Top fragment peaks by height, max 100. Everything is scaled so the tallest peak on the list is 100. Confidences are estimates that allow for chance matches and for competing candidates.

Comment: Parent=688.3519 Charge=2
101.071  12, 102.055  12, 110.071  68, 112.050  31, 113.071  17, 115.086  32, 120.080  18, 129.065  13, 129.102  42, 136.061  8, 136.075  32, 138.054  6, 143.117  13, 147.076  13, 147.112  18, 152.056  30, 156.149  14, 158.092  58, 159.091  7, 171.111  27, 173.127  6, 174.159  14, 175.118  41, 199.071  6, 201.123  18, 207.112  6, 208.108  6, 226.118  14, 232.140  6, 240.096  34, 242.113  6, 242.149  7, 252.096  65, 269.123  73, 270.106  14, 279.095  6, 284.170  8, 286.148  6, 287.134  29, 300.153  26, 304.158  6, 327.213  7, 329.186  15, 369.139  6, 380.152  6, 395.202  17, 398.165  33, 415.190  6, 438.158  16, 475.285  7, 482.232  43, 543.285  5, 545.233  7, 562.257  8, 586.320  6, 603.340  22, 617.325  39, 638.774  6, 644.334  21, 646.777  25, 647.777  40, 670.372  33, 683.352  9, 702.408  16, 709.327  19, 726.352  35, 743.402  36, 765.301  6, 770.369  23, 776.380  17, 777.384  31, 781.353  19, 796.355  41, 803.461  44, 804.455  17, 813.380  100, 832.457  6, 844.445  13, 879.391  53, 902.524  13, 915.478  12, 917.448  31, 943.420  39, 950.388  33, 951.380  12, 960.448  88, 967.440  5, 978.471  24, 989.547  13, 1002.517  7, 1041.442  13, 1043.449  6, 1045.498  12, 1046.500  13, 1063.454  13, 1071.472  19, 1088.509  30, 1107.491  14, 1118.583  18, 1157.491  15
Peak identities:
  101.071 imm Q
  102.055 a1
  129.102 y1-H2O
  147.112 y1
  240.096 b2-H2O
  369.139 b3-H2O
  475.285 y4
  586.320 y5-NH3
  603.340 y5
  702.408 y6
  803.461 y7
  902.524 y8
  989.547 y9
  1118.583 y10
Best hit: EQESVTVQLNTK, probability 0.90
Molecular formula: C57H98N16O23
Error: -7.1 ppm
Explained intensity: 12%
Bonds covered: 8 of 11
Measured neutral mass: 1374.689 Da
Order not fixed by the main ion series: E1-Q2, L9-T11

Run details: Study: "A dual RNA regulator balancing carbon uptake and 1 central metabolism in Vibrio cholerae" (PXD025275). Origin (species): Vibrio cholerae O1 biovar El Tor str. N16961. Sample details: material: cell lysate immunoprecipitate; genotype: wild type with empty vector control; treatment: anti-FLAG pull-down; medium: LB; time: mid-log phase. Digestion enzyme: trypsin. The fragmentation method was HCD, and the measurements were made on Q Exactive Plus.